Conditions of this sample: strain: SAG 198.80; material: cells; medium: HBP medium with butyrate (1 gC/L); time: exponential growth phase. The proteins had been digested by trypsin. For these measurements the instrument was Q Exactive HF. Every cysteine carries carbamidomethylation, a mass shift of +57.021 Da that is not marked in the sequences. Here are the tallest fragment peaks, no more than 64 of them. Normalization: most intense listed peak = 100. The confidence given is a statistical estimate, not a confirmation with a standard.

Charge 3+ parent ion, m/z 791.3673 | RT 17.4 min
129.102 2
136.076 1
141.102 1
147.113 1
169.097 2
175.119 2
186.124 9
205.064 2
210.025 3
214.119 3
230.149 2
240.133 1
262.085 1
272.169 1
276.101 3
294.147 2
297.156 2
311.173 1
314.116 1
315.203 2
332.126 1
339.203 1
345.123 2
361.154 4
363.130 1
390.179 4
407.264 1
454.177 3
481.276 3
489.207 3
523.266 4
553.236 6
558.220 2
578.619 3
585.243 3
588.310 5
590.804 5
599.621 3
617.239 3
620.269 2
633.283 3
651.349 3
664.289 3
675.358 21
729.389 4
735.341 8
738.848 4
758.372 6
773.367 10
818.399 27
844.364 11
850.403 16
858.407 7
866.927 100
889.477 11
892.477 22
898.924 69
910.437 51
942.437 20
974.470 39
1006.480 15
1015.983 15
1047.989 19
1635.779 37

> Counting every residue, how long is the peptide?
A total of 20 residues.

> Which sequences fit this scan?
NVM[Oxidation]GASPPLVNRPDYQYCM[Oxidation]K (confidence 0.99)

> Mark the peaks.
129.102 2 y(1)-H2O+
136.076 1 immonium Y
141.102 1 ?
147.113 1 y(1)+
169.097 2 ?
175.119 2 ?
186.124 9 a(2)+
205.064 2 ?
210.025 3 ?
214.119 3 b(2)+
230.149 2 y(2)-CH4SO+
240.133 1 ?
262.085 1 ?
272.169 1 ?
276.101 3 M[Oxidation]GA internal
294.147 2 y(2)+
297.156 2 b(3)-CH4SO+
311.173 1 ?
314.116 1 ?
315.203 2 ?
332.126 1 ?
339.203 1 ?
345.123 2 ?
361.154 4 b(3)+
363.130 1 ?
390.179 4 y(3)-CH4SO+
407.264 1 PPLV internal
454.177 3 y(3)+
481.276 3 ?
489.207 3 b(5)+
523.266 4 ?
553.236 6 ?
558.220 2 ?
578.619 3 ?
585.243 3 ?
588.310 5 ?
590.804 5 ?
599.621 3 ?
617.239 3 y(4)+
620.269 2 ?
633.283 3 ?
651.349 3 ?
664.289 3 ?
675.358 21 b(13)++
729.389 4 ?
735.341 8 ?
738.848 4 ?
758.372 6 ?
773.367 10 ?
818.399 27 y(13)-CH4SO++
844.364 11 y(6)-CH4SO+
850.403 16 y(13)++
858.407 7 ?
866.927 100 y(14)-CH4SO++
889.477 11 ?
892.477 22 ?
898.924 69 y(14)++
910.437 51 y(15)-CH4SO++
942.437 20 y(15)++
974.470 39 y(17)-CH4SO++
1006.480 15 y(17)++
1015.983 15 ?
1047.989 19 ?
1635.779 37 ?

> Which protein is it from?
assimilatory sulfite reductase (ferredoxin) (PPAR00522_LOCUS3157, A0A7S0UMK6, Polytomella parva), residues 186 to 205.

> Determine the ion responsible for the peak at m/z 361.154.
m/z 361.154 represents b(3)+, namely the first 3 residues (NVM), charge 1+.

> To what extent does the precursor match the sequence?
+1.8 ppm, based on a calculated m/z of 791.3659.